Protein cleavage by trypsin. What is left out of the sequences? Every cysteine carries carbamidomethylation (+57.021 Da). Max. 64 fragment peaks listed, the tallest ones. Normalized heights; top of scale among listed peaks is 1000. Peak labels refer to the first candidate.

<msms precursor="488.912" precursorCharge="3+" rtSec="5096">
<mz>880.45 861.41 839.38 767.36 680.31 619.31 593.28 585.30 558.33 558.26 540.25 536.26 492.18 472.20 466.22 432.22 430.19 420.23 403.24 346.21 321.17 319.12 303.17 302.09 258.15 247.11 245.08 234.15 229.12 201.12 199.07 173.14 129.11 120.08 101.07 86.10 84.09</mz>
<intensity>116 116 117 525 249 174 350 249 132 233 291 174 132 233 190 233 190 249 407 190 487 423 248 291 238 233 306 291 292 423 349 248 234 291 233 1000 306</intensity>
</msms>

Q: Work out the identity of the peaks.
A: 234.15 = y2 +SK, 321.17 = y3 +S, 593.28 = y6 +GSQ, 680.31 = y7 +S, 767.36 = y8 +S, 880.45 = y9 +L, 229.12 = b2 +LD, 472.20 = b4 +EN, 585.30 = b5 +L, 303.17 = y3-18, 201.12 = a2, 319.12 = internal SSGS

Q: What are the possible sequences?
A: LDENLLSSGSQSSK 99%

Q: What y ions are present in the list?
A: y2, y3, y6, y7, y8 and y9.

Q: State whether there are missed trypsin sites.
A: No site was missed.

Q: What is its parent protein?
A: Thiol:disulfide interchange protein (DD776_02215, A0A083YFU3, Helicobacter pylori), residues 33 to 46 (shared; other genes: 31).